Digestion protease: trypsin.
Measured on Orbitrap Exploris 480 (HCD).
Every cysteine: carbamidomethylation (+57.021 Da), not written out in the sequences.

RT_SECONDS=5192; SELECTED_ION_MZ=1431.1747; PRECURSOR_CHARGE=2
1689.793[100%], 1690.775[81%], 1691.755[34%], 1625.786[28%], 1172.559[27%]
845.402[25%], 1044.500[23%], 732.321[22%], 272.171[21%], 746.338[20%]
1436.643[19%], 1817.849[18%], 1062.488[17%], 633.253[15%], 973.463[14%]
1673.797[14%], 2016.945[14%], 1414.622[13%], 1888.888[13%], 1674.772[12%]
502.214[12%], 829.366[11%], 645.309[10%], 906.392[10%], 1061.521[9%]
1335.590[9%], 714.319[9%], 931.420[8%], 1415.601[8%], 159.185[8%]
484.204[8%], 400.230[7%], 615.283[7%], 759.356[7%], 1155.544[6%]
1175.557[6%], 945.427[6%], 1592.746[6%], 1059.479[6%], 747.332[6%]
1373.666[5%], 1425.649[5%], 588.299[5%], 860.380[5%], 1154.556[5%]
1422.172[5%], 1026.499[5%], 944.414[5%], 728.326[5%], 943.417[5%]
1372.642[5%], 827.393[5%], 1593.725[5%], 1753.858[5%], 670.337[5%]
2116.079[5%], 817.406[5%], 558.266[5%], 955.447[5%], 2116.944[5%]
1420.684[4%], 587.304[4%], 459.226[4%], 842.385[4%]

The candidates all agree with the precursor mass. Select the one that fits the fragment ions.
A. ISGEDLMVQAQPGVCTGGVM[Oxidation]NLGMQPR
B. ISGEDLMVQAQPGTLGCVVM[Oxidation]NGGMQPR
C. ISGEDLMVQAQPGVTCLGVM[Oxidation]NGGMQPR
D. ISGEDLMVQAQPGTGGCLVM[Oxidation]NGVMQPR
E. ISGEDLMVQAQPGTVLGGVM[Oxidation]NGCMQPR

Final answer: C, ISGEDLMVQAQPGVTCLGVM[Oxidation]NGGMQPR. Matched fragment ions of the b and y series: 17 for A, 17 for B, 21 for C, 13 for D and 15 for E.

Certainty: 0.98
Interpreted peaks:
ion	m/z
y2	272.171
y3	400.230
internal DLMV	459.226
b5-H2O	484.204
b5	502.214
y5	588.299
y6	645.309
b7-H2O	728.326
b7	746.338
y7	759.356
a8	817.406
b8-H2O	827.393
b8	845.402
y8	906.392
b9-H2O	955.447
b9	973.463
b10-H2O	1026.499
b10	1044.500
y10	1062.488
b11-H2O	1154.556
b11-NH3	1155.544
b11	1172.559
y11	1175.557
y12	1335.590
y13-CH4SO	1372.642
precursor-H2O^2	1422.172
y13	1436.643
y15	1592.746
y16-CH4SO	1625.786
y16	1689.793
y17	1817.849
y18	1888.888
y19	2016.945